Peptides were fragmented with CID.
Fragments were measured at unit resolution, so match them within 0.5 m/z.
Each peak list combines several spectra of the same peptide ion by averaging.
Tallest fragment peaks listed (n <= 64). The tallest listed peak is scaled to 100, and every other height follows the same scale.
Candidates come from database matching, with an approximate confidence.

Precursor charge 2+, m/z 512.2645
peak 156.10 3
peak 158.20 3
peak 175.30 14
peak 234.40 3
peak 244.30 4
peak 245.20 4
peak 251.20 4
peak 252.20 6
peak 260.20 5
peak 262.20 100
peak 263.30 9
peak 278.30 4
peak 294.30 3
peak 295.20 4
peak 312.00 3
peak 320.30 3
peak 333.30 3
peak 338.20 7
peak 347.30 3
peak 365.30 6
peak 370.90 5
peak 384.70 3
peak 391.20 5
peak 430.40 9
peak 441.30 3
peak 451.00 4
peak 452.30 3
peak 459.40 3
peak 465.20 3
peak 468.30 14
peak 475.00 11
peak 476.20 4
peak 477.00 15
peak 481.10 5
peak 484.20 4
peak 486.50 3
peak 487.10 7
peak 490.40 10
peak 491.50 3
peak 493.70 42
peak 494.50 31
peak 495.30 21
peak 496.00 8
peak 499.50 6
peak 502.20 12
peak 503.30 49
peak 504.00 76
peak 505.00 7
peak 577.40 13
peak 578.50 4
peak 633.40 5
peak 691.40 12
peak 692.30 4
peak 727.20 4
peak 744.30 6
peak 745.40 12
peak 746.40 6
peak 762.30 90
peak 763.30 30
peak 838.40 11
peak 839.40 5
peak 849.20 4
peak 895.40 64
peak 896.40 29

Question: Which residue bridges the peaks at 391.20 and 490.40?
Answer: With a residue mass of 99.07, valine (V) matches the gap of 99.20.

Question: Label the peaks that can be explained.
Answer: y1 +R = 175.30 | y2 +S = 262.20 | y3 +E = 391.20 | y4 +V = 490.40 | y5 +S = 577.40 | y6 +N = 691.40 | y7 +F = 838.40 | y8 +G = 895.40 | b3 +KGF = 333.30 | b6 +NSV = 633.40 | b7 +E = 762.30 | y2-NH3 = 245.20 | b4-NH3 = 430.40 | b7-NH3 = 745.40 | precursor-H2O²⁺ = 503.30 | y4 isotope = 491.50 | y5 isotope = 578.50 | y6 isotope = 692.30 | b7-NH3 isotope = 746.40 | b7 isotope = 763.30 | y7 isotope = 839.40 | y8 isotope = 896.40

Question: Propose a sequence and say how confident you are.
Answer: KGFNSVESR (firm)

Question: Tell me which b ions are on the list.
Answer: b3, b6 and b7.

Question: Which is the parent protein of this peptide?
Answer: Uncharacterized protein C23H3.15c (SPAC23H3.15c, P78890), residues 80 to 88.

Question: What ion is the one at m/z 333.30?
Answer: m/z 333.30 represents b3, namely the first 3 residues (KGF), charge 1+.